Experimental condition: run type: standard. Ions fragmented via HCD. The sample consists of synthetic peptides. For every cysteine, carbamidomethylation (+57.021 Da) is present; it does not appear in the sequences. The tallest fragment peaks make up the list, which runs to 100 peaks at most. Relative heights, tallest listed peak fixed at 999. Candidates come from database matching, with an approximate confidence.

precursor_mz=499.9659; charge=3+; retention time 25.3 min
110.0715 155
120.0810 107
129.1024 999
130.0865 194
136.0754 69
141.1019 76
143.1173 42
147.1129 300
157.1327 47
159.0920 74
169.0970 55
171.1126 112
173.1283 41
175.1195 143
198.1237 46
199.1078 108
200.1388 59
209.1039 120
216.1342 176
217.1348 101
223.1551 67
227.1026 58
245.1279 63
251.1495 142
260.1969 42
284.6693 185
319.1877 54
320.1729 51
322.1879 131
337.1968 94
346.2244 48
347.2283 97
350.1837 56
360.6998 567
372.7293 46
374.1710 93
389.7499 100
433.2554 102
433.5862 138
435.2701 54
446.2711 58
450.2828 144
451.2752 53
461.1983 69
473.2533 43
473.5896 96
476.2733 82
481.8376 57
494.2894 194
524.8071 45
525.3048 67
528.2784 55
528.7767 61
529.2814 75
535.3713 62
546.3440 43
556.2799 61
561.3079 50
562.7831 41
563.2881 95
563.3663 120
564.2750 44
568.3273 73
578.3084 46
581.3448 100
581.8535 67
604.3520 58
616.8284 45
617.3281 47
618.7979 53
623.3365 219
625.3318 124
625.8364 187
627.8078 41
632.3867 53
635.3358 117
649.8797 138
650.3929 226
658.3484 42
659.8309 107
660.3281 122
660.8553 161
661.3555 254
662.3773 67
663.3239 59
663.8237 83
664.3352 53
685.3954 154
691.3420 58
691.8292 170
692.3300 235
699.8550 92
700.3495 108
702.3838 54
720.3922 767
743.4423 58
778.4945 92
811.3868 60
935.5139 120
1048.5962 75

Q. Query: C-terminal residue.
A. Lysine, written K.

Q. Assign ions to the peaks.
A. [(147.1129, "y1"), (260.1969, "y2"), (347.2283, "y3"), (476.2733, "y4"), (623.3365, "y5"), (720.3922, "y6"), (360.6998, "y6^2+"), (935.5139, "y8"), (1048.5962, "y9"), (524.8071, "y9^2+"), (581.3448, "y10^2+"), (649.8797, "y11^2+"), (433.5862, "y11^3+"), (685.3954, "y12^2+"), (200.1388, "b2"), (337.1968, "b3"), (450.2828, "b4"), (563.3663, "b5"), (650.3929, "b6"), (778.4945, "b7"), (389.7499, "b7^2+"), (129.1024, "y1-18"), (130.0865, "y1-17"), (702.3838, "y6-18"), (319.1877, "b3-18"), (320.1729, "b3-17"), (433.2554, "b4-17"), (217.1348, "b4-17^2+"), (546.3440, "b5-17"), (632.3867, "b6-18"), (535.3713, "a5"), (494.2894, "parent-17^3+"), (198.1237, "internal-SK-18"), (209.1039, "internal-AH"), (216.1342, "internal-SK"), (223.1551, "internal-HL-28"), (245.1279, "internal-PF"), (251.1495, "internal-HL"), (322.1879, "internal-AHL"), (374.1710, "internal-PFE"), (435.2701, "internal-AHLL"), (110.0715, "imm H"), (120.0810, "imm F")]

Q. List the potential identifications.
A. KAHLLSKPFESLK (99%)